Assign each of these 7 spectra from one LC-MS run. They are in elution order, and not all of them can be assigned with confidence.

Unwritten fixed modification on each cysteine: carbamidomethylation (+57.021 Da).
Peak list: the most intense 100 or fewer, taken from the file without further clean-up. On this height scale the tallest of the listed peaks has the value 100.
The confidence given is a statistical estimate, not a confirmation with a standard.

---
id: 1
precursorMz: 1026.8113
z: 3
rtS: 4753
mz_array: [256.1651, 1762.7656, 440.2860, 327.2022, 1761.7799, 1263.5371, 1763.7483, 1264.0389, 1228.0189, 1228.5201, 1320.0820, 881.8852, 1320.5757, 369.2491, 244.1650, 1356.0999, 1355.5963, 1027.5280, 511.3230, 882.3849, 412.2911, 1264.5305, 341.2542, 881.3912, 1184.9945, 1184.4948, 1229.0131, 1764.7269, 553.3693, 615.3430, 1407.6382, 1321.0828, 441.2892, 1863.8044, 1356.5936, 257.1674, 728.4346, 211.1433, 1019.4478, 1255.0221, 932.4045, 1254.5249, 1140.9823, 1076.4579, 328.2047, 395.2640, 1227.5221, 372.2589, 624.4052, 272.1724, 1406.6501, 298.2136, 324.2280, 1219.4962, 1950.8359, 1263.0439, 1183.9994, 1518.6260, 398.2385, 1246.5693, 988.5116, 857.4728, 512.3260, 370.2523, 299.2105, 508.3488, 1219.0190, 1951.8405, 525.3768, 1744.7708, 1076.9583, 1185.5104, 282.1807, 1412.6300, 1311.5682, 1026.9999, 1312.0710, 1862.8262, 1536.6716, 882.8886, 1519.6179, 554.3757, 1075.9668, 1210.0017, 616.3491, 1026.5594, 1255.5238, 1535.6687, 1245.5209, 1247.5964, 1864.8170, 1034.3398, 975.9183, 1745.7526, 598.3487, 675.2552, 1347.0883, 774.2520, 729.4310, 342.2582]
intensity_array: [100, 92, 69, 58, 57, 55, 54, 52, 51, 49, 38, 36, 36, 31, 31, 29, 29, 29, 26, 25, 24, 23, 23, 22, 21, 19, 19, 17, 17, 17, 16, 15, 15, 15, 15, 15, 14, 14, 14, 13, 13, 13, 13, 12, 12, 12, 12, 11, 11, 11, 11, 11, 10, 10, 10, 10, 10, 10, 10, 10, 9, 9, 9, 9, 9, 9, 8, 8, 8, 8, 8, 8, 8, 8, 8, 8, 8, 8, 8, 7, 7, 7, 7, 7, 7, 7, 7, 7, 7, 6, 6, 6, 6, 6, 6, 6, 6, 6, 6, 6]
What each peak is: no assignments
Proposed peptides: not identified

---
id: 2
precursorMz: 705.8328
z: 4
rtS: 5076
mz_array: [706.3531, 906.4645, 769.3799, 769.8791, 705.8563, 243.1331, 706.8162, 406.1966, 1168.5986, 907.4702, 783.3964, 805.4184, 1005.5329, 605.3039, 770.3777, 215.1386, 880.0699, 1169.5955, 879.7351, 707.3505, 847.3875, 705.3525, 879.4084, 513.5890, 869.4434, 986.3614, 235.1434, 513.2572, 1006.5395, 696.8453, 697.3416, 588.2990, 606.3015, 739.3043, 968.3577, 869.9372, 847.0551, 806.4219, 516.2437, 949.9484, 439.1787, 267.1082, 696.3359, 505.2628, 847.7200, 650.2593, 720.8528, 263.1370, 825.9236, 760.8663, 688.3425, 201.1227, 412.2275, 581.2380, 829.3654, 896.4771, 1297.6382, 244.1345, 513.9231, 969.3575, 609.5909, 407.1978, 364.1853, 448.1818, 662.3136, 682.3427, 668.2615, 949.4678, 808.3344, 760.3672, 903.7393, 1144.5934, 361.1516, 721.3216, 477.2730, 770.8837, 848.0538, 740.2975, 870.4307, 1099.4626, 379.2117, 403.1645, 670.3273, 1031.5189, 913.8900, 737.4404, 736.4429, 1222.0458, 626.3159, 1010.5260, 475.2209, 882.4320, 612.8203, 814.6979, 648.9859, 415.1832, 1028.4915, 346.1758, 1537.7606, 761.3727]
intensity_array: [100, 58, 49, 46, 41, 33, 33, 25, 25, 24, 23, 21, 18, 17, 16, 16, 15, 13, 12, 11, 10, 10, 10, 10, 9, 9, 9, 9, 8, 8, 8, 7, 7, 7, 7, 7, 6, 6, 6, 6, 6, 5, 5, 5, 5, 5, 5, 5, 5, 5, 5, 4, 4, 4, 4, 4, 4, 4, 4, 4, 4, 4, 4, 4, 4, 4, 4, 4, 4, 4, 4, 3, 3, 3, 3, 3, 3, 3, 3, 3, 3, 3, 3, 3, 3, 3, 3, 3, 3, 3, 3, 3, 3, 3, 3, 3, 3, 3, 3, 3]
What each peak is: 412.2275: y3 +HQK, 882.4320: y6 +WFH, 1010.5260: y7 +K, 612.8203: y9++ +VD, 670.3273: y10++ +D, 720.8528: y11++ +T, 1537.7606: y12 +P, 769.3799: y12++, 513.2572: y12+++, 825.9236: y13++ +L, 869.4434: y14++ +S, 949.4678: y15++ +C, 1028.4915: y17++ +SA, 814.6979: y20+++ +PCE, 847.0551: y21+++ +P, 879.4084: y22+++ +P, 760.3672: y12-H2O++, 760.8663: y12-NH3++, 361.1516: internal CSL, 581.2380: internal PPPCE, 513.5890: y12+++ isotope, 513.9231: y12+++ 2nd isotope, 761.3727: y12-NH3++ isotope, 769.8791: y12++ isotope, 770.3777: y12++ 2nd isotope, 770.8837: y12++ 3rd isotope, 847.3875: y21+++ isotope, 847.7200: y21+++ 2nd isotope, 848.0538: y21+++ 3rd isotope, 869.9372: y14++ isotope, 879.7351: y22+++ isotope, 880.0699: y22+++ 2nd isotope
Proposed peptides:
  ALPPPCESACSLPTDVDKWFHHQK	confident, 99%
Bond coverage: 14 of 23; Species: Cricetulus griseus; Residues the ladder does not order: A1-L2, P5-E7, S8-A9, V16-D17, W19-H21, H22-K24

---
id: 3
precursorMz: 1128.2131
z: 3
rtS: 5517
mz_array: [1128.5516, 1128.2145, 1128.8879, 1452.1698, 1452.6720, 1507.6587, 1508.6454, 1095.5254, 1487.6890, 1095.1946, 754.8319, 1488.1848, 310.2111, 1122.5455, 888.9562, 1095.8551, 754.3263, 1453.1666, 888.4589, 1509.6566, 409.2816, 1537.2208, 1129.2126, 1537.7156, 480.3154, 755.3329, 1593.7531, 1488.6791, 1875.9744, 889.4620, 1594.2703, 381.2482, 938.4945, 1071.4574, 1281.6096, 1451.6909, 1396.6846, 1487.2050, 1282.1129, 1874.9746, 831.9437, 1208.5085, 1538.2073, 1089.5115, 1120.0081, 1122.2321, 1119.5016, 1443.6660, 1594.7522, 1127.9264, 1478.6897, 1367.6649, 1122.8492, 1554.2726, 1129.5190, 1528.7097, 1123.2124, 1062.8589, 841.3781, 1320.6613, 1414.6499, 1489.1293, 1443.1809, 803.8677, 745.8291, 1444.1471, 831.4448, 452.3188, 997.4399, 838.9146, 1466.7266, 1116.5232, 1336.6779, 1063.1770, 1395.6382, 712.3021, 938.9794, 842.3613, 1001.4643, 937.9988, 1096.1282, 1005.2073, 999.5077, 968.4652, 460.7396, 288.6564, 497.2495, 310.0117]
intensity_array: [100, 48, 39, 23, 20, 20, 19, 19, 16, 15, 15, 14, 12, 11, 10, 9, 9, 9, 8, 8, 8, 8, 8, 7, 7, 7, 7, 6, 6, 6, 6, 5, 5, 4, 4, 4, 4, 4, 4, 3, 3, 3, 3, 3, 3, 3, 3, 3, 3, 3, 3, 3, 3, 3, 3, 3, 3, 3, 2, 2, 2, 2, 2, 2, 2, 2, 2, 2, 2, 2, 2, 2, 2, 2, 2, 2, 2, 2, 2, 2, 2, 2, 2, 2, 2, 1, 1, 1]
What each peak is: 712.3021: y6, 1071.4574: y9 +TEE, 1208.5085: y10 +H, 1507.6587: y13 +PTT, 754.3263: y13++, 803.8677: y14++ +V, 1089.5115: y19++, 1281.6096: y22++ +LRD, 1452.1698: y25++ +PED, 1487.6890: y26++ +A, 1537.2208: y27++ +V, 1593.7531: y28++ +L, 1095.1946: y29+++ +P, 310.2111: b3 +VPL, 409.2816: b4 +V, 480.3154: b5 +A, 1320.6613: b12, 831.4448: b15++ +VIE, 888.9562: b16++ +N(deam), 1875.9744: b17 +V, 938.4945: b17++, 1554.2726: b28++, 745.8291: y13-NH3++, 1443.1809: y25-H2O++, 1478.6897: y26-H2O++, 1528.7097: y27-NH3++, 1122.2321: prec-H2O+++, 1122.5455: prec-NH3+++, 1128.2145: prec+++, 381.2482: internal PLVA, 754.8319: y13++ isotope, 755.3329: y13++ 2nd isotope, 831.9437: b15++ isotope, 889.4620: b16++ isotope, 1095.5254: y29+++ isotope, 1095.8551: y29+++ 2nd isotope, 1128.5516: prec+++ isotope, 1128.8879: prec+++ 2nd isotope, 1129.2126: prec+++ 3rd isotope, 1282.1129: y22++ isotope, 1452.6720: y25++ isotope, 1453.1666: y25++ 2nd isotope, 1488.1848: y26++ isotope, 1488.6791: y26++ 2nd isotope, 1537.7156: y27++ isotope, 1538.2073: y27++ 2nd isotope
Proposed peptides:
  VPLVAPEDLRDDVIEN(deam)VPTTHTEEYSGEEK	probable, 85%
Bond coverage: 15 of 29; Residues the ladder does not order: P6-D8, L9-D11, V13-E15, P18-T20, T22-E24, Y25-E28, E29-K30

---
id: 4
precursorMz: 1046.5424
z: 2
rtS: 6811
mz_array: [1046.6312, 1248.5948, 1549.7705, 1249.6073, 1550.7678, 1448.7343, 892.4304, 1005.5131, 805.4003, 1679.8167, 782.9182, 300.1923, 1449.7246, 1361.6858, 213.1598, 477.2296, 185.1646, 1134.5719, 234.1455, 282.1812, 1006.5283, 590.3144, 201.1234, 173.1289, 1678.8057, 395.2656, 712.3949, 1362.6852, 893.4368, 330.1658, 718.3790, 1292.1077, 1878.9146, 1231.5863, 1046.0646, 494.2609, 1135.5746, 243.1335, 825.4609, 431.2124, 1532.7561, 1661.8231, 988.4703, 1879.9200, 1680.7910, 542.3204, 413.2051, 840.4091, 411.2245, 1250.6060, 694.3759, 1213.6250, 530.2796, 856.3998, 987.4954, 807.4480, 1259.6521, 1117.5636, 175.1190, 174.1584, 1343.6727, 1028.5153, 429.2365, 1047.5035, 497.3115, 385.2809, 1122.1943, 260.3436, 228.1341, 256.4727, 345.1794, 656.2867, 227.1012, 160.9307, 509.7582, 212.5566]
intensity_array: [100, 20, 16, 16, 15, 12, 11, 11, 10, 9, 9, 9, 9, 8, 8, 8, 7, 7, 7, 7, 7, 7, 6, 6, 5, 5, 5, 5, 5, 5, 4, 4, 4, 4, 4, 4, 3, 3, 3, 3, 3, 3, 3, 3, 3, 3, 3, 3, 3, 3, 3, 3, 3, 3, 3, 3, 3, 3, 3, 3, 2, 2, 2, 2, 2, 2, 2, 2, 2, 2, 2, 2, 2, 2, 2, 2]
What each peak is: 234.1455: y2 +SK, 477.2296: y4 +NE, 590.3144: y5 +L, 718.3790: y6 +Q, 805.4003: y7 +S, 892.4304: y8 +S, 1005.5131: y9 +L, 1134.5719: y10 +E, 1248.5948: y11 +N, 1361.6858: y12 +I, 1448.7343: y13 +S, 1549.7705: y14 +T, 1678.8057: y15 +E, 1878.9146: y17 +SL, 213.1598: b2 +VL, 300.1923: b3 +S, 542.3204: b5 +LE, 345.1794: y3-H2O, 987.4954: y9-H2O, 494.2609: y9-H2O++, 1231.5863: y11-NH3, 1343.6727: y12-H2O, 1532.7561: y14-NH3, 282.1812: b3-H2O, 395.2656: b4-H2O, 712.3949: b7-H2O, 825.4609: b8-H2O, 185.1646: a2, 173.1289: internal LS-CO, 201.1234: internal LS, 228.1341: internal IN, 243.1335: internal LE, 330.1658: internal SLE, 431.2124: internal SLET, 893.4368: y8 isotope, 1135.5746: y10 isotope, 1249.6073: y11 isotope, 1250.6060: y11 2nd isotope, 1362.6852: y12 isotope, 1550.7678: y14 isotope, 1679.8167: y15 isotope, 1879.9200: y17 isotope
Proposed peptides:
  VLSLETSINELSSQLNESK as its M+1 isotope	confident, 99%
Bond coverage: 15 of 18; Residues the ladder does not order: V1-L2, N16-E17, S18-K19

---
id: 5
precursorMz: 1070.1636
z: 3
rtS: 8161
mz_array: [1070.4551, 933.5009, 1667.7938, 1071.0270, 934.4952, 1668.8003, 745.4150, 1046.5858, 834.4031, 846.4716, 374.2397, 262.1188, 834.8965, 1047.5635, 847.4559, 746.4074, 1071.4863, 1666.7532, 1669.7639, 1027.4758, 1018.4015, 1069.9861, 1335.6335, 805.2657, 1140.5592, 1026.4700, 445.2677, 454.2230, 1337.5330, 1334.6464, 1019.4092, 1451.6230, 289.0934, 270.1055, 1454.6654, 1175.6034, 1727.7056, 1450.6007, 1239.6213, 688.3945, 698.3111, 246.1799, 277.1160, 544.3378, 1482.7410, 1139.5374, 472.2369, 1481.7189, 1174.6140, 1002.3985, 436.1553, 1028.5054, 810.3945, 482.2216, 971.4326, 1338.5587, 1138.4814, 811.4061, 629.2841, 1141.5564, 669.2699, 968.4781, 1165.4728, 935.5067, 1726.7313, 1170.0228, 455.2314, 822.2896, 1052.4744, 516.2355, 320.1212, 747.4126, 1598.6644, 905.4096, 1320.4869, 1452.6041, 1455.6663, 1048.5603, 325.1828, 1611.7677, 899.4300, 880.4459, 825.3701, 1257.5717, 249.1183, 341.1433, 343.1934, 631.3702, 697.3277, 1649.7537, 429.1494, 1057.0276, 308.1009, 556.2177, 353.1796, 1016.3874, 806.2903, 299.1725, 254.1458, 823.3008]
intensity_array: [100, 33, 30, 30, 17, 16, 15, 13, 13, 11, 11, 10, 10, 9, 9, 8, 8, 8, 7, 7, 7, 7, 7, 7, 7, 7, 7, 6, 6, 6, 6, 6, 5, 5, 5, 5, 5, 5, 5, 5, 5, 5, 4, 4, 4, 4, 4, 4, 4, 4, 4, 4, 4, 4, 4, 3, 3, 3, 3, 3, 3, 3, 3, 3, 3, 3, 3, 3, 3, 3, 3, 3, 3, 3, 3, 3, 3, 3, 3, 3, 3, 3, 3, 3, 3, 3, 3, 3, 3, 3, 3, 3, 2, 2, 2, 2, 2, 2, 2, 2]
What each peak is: 246.1799: y2 +VK, 374.2397: y4 +GA, 445.2677: y5 +A, 544.3378: y6 +V, 631.3702: y7 +S, 688.3945: y8 +G, 745.4150: y9 +G, 846.4716: y10 +T, 933.5009: y11 +S, 1046.5858: y12 +L, 1174.6140: y13 +Q, 1334.6464: y14 +C, 1481.7189: y15 +F, 262.1188: b2 +FN, 822.2896: b7, 1165.4728: b10 +PVF, 1337.5330: b12 +DG, 1450.6007: b13 +L, 1726.7313: b15 +FE, 805.2657: b7-NH3, 1320.4869: b12-NH3, 320.1212: internal FDG
Proposed peptides:
  FNVGEDCPVFDGLFEFCQLSTGGSVAGAVK as its M+1 isotope	likely, 70%
  FNVGEDCPVFDGLFEFCQ(deam)LSTGGSVAGAVK	unlikely, 15%

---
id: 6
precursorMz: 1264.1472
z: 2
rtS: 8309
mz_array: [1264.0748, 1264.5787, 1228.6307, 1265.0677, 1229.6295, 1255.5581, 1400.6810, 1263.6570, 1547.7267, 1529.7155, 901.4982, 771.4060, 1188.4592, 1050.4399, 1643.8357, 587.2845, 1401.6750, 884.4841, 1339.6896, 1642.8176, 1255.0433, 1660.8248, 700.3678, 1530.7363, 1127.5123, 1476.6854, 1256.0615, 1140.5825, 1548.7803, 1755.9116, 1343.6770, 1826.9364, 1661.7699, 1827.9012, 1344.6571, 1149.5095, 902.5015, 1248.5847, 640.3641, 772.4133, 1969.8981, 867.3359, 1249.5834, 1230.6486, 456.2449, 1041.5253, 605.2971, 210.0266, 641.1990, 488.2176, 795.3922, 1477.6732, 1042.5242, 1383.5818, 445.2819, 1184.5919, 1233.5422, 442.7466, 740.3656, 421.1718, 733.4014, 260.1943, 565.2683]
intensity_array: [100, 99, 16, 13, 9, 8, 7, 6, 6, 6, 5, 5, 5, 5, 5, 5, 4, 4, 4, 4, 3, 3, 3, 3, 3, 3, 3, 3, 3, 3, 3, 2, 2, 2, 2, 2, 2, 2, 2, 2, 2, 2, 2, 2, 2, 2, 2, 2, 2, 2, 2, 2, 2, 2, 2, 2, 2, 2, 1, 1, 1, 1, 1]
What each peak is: 733.4014: y6, 901.4982: y8 +PA, 1228.6307: y11 +PET, 1343.6770: y12 +D, 1400.6810: y13 +G, 1529.7155: y14 +E, 1642.8176: y15 +L, 1755.9116: y16 +L, 1826.9364: y17 +A, 488.2176: b5, 587.2845: b6 +V, 700.3678: b7 +I, 771.4060: b8 +A, 884.4841: b9 +L, 1263.6570: prec++, 772.4133: b8 isotope, 902.5015: y8 isotope, 1229.6295: y11 isotope, 1401.6750: y13 isotope
Proposed peptides:
  MGVEAVIALLEGDPETPACVVSLR as its M+1 isotope	probable, 90%
Bond coverage: 11 of 23; Residues the ladder does not order: M1-A5, P14-T16, P17-A18, C19-R24

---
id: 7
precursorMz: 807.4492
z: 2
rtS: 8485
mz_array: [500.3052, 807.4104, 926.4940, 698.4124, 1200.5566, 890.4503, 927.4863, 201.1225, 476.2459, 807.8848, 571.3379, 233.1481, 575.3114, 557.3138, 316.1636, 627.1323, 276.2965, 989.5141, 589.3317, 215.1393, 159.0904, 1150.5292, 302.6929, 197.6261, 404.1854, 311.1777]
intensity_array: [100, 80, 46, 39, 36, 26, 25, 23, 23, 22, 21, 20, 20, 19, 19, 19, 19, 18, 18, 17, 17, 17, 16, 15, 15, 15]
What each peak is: 233.1481: y2 +TL, 500.3052: y5 +PGL, 698.4124: y7 +PT, 926.4940: y9 +PM, 476.2459: b5, 589.3317: b6 +L, 215.1393: y2-H2O, 201.1225: internal IS
Proposed peptides:
  GISAFLVPMPTPGLTL	probable, 90%
Bond coverage: 6 of 15; Species: Cricetulus griseus; Residues the ladder does not order: G1-F5, P8-M9, P10-T11, P12-L14, T15-L16

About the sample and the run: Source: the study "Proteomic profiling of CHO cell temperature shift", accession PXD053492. In terms of species, the sample is from Cricetulus griseus. The study asks how lowering culture temperature changes the proteome of a monoclonal antibody-producing CHO-K1 cell line. Shake-flask cultures were grown at 37 °C, and after 48 h some flasks were shifted to 31 °C while the others stayed at 37 °C. Cells were sampled for label-free LC-MS/MS proteomics. The protein sample was treated with trypsin for digestion. Peptides were fragmented with HCD and the spectra were recorded on Orbitrap Eclipse.